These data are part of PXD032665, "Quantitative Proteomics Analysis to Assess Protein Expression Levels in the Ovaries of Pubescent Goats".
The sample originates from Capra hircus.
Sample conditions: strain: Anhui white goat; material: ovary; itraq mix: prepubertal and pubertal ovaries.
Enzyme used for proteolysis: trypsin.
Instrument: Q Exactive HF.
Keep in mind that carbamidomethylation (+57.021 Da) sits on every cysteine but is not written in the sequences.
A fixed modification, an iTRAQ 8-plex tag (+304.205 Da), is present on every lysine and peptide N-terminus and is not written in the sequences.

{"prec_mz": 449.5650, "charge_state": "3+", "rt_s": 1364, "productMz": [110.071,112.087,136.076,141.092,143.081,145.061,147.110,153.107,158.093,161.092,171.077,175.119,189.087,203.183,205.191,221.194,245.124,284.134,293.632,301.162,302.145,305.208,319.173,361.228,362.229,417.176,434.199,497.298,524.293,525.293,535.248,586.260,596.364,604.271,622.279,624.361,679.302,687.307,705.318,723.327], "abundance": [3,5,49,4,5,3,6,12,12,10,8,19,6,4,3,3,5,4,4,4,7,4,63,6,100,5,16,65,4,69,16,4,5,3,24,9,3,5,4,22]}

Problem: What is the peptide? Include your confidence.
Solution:
#1 GYVTSTDGSR, probability 0.99

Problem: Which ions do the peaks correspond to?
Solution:
112.087 → R-NH3 immonium
136.076 → Y immonium
145.061 → int(GS)
158.093 → y1-NH3
161.092 → int(TS-CO)
171.077 → int(TS-H2O)
175.119 → y1
189.087 → int(TS)
245.124 → y2-NH3
301.162 → y3-H2O
302.145 → y3-NH3
319.173 → y3
417.176 → y4-NH3
434.199 → y4
497.298 → a2
525.293 → b2
535.248 → y5
604.271 → y6-H2O
622.279 → y6
624.361 → b3
705.318 → y7-H2O
723.327 → y7

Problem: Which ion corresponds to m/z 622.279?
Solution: The peak at m/z 622.279 is y6: the last 6 residues (STDGSR), charge 1+.

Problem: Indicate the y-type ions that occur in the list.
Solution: y1, y3, y4, y5, y6 and y7.

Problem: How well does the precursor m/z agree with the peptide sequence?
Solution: The calculated m/z is 449.5666, so the error is -3.6 ppm.